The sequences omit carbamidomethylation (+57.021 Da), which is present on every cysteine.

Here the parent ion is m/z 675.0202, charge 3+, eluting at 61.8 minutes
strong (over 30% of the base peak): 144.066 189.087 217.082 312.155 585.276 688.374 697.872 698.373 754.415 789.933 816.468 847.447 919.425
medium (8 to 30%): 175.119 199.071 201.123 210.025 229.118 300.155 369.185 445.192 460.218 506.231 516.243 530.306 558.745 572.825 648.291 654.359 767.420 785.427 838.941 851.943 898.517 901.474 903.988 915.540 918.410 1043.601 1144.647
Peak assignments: 175.119 (y1 +R); 530.306 (y5); 688.374 (y7 +GT); 816.468 (y8 +K); 915.540 (y9 +V); 1043.601 (y10 +Q); 1144.647 (y11 +T); 572.825 (y11^2+); 654.359 (y12^2+ +Y); 697.872 (y13^2+ +S); 754.415 (y14^2+ +L); 789.933 (y15^2+ +A); 847.447 (y16^2+ +D); 903.988 (y17^2+ +L); 217.082 (b2 +DT); 445.192 (b4 +LD); 898.517 (y9-17); 838.941 (y16-17^2+); 199.071 (b2-18); 312.155 (b3-18); 189.087 (a2); 201.123 (internal LS); 229.118 (internal LD); 300.155 (internal LDA); 698.373 (y13^2+ isotope)
Peptide: DTLDALSYTQVKGTGLANR
Est. probability: 99%
PTMs: none | Theoretical neutral mass: 2022.0382 Da | Error: +0.3 ppm | Share of listed intensity explained: 74% | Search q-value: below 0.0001 | Protein: Manganese stabilising protein (PsbO, D8LG03) | Precursor neutral mass: 2022.039 Da

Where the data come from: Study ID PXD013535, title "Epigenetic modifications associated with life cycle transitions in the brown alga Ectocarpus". The sample derives from Ectocarpus siliculosus. Digestion protease: trypsin. Setup: Q Exactive HF-X, HCD.